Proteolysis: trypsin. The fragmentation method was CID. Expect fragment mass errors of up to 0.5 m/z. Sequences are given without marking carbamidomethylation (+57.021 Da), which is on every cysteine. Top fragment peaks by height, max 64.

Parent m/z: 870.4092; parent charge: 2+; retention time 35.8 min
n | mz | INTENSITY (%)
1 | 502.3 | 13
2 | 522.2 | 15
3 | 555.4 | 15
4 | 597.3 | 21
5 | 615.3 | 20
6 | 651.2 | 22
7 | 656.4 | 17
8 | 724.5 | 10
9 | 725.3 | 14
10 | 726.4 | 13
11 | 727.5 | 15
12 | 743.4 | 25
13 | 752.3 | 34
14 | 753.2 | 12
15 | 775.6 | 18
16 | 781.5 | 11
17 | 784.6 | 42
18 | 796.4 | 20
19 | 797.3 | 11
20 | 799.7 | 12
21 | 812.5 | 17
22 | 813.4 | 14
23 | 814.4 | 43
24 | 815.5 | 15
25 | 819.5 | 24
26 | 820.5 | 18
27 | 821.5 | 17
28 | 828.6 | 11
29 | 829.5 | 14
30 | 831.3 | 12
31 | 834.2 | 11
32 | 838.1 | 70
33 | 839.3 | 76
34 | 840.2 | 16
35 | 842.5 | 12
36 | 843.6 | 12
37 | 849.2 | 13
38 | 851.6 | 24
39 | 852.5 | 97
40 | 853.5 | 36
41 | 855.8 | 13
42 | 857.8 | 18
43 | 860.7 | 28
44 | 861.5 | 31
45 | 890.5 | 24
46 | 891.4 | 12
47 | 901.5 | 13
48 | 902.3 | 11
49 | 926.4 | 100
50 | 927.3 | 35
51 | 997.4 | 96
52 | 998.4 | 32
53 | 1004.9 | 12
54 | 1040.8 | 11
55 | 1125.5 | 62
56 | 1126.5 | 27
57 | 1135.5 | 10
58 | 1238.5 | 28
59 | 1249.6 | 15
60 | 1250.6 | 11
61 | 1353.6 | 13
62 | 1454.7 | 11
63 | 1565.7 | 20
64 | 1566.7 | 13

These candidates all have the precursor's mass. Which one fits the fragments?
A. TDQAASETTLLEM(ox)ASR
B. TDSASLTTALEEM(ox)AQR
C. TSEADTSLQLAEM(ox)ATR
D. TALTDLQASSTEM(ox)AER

The answer is D, TALTDLQASSTEM(ox)AER.

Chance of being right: 99%
Fragment annotation: 926.4 is y8, 997.4 is y9, 839.3 is y7, 1125.5 is y10, 814.4 is b8, 784.6 is y14²⁺, 927.3 is y8 M+1, 752.3 is y6, 998.4 is y9 M+1, 861.5 is p-H2O²⁺, 1238.5 is y11, 1126.5 is y10 M+1, 743.4 is b7, 651.2 is y5, 597.3 is b6-H2O, 796.4 is b8-H2O, 615.3 is b6, 1565.7 is b15, 840.2 is y7 M+1, 815.5 is b8 M+1, 522.2 is y4, 725.3 is b7-H2O, 502.3 is b5, 1566.7 is b15 M+1, 901.5 is b9, 1353.6 is y12, 753.2 is y6 M+1, 1454.7 is y13